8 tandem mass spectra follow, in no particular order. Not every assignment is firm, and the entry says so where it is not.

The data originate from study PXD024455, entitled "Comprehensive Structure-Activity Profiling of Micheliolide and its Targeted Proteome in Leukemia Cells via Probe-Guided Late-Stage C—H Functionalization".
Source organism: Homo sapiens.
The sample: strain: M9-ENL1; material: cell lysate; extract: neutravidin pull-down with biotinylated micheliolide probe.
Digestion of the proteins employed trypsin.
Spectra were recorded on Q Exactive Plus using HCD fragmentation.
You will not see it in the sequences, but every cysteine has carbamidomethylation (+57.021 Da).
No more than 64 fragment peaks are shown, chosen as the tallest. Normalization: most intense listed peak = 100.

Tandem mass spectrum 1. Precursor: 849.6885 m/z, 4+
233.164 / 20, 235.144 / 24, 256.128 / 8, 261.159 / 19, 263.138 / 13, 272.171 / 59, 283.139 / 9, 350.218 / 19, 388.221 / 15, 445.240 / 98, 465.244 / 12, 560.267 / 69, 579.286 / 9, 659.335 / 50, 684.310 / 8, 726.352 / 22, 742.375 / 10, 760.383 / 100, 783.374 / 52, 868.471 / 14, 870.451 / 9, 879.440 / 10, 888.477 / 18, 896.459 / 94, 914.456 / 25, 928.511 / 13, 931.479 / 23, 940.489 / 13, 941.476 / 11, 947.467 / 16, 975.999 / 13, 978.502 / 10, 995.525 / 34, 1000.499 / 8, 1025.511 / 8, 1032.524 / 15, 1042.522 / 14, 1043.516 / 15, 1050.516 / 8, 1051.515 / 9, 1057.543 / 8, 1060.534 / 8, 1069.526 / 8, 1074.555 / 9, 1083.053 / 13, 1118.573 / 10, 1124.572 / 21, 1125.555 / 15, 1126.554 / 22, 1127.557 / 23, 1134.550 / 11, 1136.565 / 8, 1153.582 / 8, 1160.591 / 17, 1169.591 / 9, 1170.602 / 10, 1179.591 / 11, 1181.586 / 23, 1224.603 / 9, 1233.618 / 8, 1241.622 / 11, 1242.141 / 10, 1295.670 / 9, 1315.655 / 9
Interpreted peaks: {"b3": 350.218, "y4": 388.221, "y5": 445.240, "b4": 465.244, "y6": 560.267, "b5": 579.286, "y7": 659.335, "b6": 726.352, "y8-H2O": 742.375, "y8": 760.383, "b7": 783.374, "a8": 868.471, "b24+++": 879.440, "b8": 896.459, "y9-NH3": 914.456, "y9": 931.479, "b18++": 975.999, "b9-NH3": 978.502, "b9": 995.525, "b19++": 1032.524, "y10-NH3": 1042.522, "y20++": 1051.515, "b20-NH3++": 1074.555, "b20++": 1083.053, "b21++": 1118.573, "b10": 1124.572, "y22-H2O++": 1127.557, "y22++": 1136.565, "y11": 1160.591, "b11": 1181.586, "b23-NH3++": 1224.603, "y24-H2O++": 1241.622, "y24-NH3++": 1242.141, "y13-NH3": 1315.655}
Possible peptides:
  VIHDNFGIVEGLM[Oxidation]TTVHAITATQK[Carbamyl]TVDGPSGK: good
Mods: oxidation on M13 and carbamylation on K24; Explained intensity: 68%; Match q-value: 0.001; Protein's organism: Homo sapiens; Precursor neutral mass: 3394.725 Da

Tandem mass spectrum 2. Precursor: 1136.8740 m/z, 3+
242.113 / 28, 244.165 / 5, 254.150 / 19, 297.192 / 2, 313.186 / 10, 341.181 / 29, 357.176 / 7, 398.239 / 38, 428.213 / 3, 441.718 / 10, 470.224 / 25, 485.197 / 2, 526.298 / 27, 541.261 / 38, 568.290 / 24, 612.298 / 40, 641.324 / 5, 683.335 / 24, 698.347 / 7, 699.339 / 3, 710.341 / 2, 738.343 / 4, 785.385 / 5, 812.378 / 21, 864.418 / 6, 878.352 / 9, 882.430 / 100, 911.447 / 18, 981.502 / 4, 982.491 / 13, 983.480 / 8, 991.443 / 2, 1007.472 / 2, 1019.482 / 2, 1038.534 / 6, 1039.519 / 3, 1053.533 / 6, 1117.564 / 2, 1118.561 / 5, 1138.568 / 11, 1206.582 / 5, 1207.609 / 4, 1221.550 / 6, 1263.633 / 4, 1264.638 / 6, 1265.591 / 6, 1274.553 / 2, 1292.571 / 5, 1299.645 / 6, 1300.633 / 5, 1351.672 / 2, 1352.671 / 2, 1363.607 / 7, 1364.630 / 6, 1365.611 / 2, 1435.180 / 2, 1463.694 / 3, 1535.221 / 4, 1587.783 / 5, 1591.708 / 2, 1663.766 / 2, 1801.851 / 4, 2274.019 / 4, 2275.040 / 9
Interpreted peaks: nothing assigned
Possible peptides: no peptide assigned
Precursor neutral mass: 3407.600 Da

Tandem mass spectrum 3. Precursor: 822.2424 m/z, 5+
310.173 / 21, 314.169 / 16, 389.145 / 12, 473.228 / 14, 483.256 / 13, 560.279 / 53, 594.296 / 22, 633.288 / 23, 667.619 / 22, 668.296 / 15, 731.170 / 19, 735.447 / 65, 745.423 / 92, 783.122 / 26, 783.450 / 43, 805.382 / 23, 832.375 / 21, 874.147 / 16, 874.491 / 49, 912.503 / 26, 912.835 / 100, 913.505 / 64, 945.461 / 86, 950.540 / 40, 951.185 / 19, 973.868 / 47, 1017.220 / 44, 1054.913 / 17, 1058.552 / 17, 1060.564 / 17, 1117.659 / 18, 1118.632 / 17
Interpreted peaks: {"y2": 310.173, "int LEA": 314.169, "int LDC": 389.145, "b10++": 473.228, "b12++": 594.296, "y12++": 735.447, "y19+++": 745.423, "y20+++": 783.122, "y20+++ M+1": 783.450, "b9": 832.375, "y22+++": 874.147, "y23+++": 912.503, "y23+++ M+1": 912.835, "b10": 945.461, "y25+++": 973.868, "b11": 1058.552}
Possible peptides:
  KDGNASGTTLLEALDCILPPTRPTDKPLRLPLQDVYK at M+1: speculative
  KDGNASGTTLLEALDCILPPTR[Deamidated]PTDKPLRLPLQDVYK: speculative
Precursor neutral mass: 4106.176 Da (M+1 peak)

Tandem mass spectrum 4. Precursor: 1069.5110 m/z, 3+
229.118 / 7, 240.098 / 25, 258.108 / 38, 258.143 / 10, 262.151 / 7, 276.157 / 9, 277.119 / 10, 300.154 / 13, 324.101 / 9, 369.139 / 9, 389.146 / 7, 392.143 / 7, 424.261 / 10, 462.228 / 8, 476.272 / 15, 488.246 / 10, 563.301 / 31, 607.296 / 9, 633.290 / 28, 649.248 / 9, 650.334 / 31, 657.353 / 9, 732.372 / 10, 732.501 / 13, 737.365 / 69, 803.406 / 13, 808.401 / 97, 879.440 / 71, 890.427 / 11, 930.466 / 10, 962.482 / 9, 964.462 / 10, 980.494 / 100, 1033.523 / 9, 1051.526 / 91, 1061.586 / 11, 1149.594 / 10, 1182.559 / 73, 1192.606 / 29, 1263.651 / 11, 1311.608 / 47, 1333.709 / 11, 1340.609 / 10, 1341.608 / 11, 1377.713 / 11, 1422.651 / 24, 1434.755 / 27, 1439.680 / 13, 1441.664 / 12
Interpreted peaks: {"b2": 229.118, "int EQ-H2O": 240.098, "int EQ": 258.108, "y2-H2O": 258.143, "y2": 276.157, "int FE": 277.119, "int ALD": 300.154, "int CY": 324.101, "int QEM": 389.146, "int DFE": 392.143, "y4": 476.272, "y5": 563.301, "y6": 650.334, "b5": 657.353, "y7": 737.365, "y8": 808.401, "y9": 879.440, "b7": 930.466, "y10-H2O": 962.482, "y10": 980.494, "y11-H2O": 1033.523, "y11": 1051.526, "y12": 1182.559, "b9": 1192.606, "b10": 1263.651, "y13": 1311.608, "y14-NH3": 1422.651, "y14": 1439.680}
Possible peptides:
  DIKEK[Carbamyl]LCYVALDFEQEMATAASSSSLEK: tentative
  DIK[Carbamyl]EKLCYVALDFEQEMATAASSSSLEK: tentative
Precursor neutral mass: 3205.511 Da

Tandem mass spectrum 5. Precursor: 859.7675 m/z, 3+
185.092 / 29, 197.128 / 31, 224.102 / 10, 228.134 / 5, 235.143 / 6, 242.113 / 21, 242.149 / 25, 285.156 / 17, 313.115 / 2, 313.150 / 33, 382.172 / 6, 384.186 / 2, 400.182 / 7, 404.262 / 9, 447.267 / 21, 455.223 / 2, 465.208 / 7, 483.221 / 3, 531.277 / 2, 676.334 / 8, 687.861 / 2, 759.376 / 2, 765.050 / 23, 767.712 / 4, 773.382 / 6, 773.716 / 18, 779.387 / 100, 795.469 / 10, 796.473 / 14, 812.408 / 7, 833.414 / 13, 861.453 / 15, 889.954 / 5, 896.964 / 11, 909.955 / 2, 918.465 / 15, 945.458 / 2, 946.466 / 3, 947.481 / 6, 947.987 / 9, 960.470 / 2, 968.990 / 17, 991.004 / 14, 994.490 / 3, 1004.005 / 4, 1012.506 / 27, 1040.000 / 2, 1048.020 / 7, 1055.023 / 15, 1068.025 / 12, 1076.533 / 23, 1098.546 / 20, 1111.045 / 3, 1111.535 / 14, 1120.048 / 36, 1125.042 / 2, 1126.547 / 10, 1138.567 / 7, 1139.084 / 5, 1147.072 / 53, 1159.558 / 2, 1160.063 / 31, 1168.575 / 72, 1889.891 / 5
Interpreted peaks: {"int PSG-H2O": 224.102, "int PSG": 242.113, "b3": 242.149, "int PSGA": 313.150, "int PSGAS": 400.182, "y3": 447.267, "y5": 676.334, "y21+++": 779.387, "y22+++": 812.408, "y13++": 833.414, "y14++": 889.954, "y15-NH3++": 909.955, "y15++": 918.465, "y16-NH3++": 960.470, "y16++": 968.990, "y17++": 1012.506, "y18++": 1048.020, "y19-NH3++": 1068.025, "y19++": 1076.533, "y20-H2O++": 1111.045, "y20-NH3++": 1111.535, "y20++": 1120.048, "y21-NH3++": 1160.063, "y21++": 1168.575}
Possible peptides:
  AAVPSGASTGIYEALELRDNDK[Carbamyl]TR: fair
Precursor neutral mass: 2576.281 Da

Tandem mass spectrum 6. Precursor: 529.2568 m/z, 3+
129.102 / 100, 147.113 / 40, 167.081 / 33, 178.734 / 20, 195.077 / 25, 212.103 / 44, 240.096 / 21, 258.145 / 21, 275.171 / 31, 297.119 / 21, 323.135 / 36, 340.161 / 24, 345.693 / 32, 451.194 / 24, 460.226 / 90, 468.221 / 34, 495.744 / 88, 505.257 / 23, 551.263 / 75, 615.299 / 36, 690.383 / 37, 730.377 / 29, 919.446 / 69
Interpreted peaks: {"y1-H2O": 129.102, "y1": 147.113, "b2-NH3": 195.077, "b2": 212.103, "y2-NH3": 258.145, "y2": 275.171, "b3-NH3": 323.135, "b3": 340.161, "y6++": 345.693, "b4-NH3": 451.194, "y9++": 460.226, "b4": 468.221, "y10++": 495.744, "y4": 505.257, "y11-NH3++": 551.263, "y12-NH3++": 615.299, "y6": 690.383, "y9": 919.446}
Possible peptides:
  [Delta:H(2)C(2)]-QGQQQAGGDGKTEQK: good
Mods: an acetaldehyde adduct on the N-terminus; Explained intensity: 87%; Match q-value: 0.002; Protein's organism: Homo sapiens; Precursor neutral mass: 1584.749 Da

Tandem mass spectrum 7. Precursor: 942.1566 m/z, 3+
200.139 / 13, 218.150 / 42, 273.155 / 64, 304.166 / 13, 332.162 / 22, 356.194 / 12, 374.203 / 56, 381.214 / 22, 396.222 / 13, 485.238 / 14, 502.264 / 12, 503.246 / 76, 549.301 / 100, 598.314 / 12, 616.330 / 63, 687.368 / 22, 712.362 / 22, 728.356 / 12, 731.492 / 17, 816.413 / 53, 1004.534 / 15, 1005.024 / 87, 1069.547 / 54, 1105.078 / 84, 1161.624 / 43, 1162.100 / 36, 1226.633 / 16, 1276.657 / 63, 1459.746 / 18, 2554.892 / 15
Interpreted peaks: nothing assigned
Possible peptides: no reliable match
Precursor neutral mass: 2823.448 Da

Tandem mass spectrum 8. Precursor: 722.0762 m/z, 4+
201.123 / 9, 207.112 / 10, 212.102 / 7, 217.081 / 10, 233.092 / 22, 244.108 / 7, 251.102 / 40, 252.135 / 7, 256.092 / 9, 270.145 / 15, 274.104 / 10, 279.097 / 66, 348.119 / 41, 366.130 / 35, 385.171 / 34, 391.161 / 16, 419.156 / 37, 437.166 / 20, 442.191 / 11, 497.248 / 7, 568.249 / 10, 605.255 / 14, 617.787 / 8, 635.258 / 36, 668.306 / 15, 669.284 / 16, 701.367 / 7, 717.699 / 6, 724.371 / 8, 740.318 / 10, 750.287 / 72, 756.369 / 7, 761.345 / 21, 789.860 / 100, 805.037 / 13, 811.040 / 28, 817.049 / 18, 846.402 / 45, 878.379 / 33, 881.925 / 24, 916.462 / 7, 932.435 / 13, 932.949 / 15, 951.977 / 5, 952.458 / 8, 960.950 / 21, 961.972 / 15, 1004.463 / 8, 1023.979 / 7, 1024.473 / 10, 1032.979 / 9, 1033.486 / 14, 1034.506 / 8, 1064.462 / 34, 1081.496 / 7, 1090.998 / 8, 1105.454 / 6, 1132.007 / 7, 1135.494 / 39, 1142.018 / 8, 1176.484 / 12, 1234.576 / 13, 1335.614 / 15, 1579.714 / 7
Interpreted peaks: nothing assigned
Possible peptides: no peptide assigned
Precursor neutral mass: 2884.276 Da